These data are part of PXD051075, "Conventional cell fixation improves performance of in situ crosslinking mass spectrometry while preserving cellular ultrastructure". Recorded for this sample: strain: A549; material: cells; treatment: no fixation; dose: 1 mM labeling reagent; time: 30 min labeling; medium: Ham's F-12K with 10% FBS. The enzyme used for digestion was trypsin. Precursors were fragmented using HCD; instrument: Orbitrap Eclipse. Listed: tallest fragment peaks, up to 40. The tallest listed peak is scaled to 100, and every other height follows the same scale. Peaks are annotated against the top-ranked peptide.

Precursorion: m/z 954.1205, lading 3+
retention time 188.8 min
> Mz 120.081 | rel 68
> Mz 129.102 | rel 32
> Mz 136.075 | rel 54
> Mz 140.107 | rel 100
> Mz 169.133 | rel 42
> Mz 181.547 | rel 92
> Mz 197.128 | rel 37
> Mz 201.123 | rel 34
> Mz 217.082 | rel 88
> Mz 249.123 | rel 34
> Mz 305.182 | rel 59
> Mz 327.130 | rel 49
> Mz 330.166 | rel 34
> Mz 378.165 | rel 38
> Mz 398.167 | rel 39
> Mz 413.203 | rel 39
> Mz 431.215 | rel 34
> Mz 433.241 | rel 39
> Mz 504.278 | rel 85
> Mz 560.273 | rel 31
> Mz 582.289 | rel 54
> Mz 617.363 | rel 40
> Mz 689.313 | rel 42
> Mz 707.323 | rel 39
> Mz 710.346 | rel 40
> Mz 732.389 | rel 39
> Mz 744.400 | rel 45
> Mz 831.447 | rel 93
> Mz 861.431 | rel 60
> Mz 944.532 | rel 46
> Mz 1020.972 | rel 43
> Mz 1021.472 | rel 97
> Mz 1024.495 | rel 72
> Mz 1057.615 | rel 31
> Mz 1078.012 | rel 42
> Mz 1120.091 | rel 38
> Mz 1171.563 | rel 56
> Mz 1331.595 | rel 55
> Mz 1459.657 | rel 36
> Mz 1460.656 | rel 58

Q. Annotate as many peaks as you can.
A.
305.18	y3
433.24	y4
504.28	y5
617.36	y6
732.39	y7
861.43	y8
1024.50	y9
1171.56	y10
1331.60	y11
1459.66	y12
1020.97	y17(2+)
217.08	b2
330.17	b3
431.22	b4
707.32	b6
129.10	y1-H2O
413.20	b4-H2O
560.27	b5-H2O
689.31	b6-H2O
249.12	internal TF
327.13	internal PDN
378.17	internal TFE
398.17	internal PDNA
582.29	internal PDNAK(+56.03)
710.35	internal PDNAK(+56.03)Q
120.08	imm(F)
136.08	imm(Y)
1021.47	y17(2+)+i
1460.66	y12+i

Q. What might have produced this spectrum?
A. SEITFELPDNAK(+56.03)QC(+57.02)FYEDIAQGTK, 0.90

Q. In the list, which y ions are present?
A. y3, y4, y5, y6, y7, y8, y9, y10, y11, y12 and y17.